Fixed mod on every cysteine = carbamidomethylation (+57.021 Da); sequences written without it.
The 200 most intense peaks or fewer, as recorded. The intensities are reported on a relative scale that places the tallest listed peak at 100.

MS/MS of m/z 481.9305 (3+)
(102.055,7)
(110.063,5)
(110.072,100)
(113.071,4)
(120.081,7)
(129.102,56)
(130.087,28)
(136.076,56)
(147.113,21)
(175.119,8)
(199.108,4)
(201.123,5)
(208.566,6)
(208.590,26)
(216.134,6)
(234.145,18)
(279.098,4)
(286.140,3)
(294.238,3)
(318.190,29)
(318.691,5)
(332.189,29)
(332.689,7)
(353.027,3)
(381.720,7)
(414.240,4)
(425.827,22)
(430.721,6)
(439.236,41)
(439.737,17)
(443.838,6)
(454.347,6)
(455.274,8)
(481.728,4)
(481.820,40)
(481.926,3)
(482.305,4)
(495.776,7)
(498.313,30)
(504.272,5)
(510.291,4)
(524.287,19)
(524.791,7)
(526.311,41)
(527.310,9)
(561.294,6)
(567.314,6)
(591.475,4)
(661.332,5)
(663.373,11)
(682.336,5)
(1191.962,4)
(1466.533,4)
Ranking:
1) RALNAHVDLGYSK (99%)
Mods: none | Formula: C63H102N20O19 | Calculated monoisotopic mass: 1442.7630 Da | Explained intensity: 70% | Cleavages seen: 9 of 12 | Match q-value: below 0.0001 | Protein: NIPSNAP domain-containing protein (NIPSNAP3B, A0ABI7WQD2) | Order not fixed by the main ion series: R1-N4
Peaks accounted for:
110.072 → imm(H)
129.102 → y1-H2O
130.087 → y1-NH3
136.076 → imm(Y)
147.113 → y1
199.108 → y3++
216.134 → y2-H2O
234.145 → y2
286.140 → int. DLG
332.189 → b6++
332.689 → b6++ isotope
381.720 → b7++
430.721 → b8-NH3++
439.236 → b8++
439.737 → b8++ isotope
455.274 → b4
481.926 → parent+++
495.776 → b9++
498.313 → a5
524.287 → b10++
524.791 → b10++ isotope
526.311 → b5
527.310 → b5 isotope
567.314 → y5
663.373 → b6
682.336 → y6

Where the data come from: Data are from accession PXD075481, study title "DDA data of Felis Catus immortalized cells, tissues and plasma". The sample was prepared from Felis catus. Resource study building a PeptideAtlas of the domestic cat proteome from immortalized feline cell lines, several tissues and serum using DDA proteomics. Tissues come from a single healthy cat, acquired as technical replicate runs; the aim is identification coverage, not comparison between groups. Digested with trypsin. MS instrument: Q Exactive HF | fragmentation: HCD.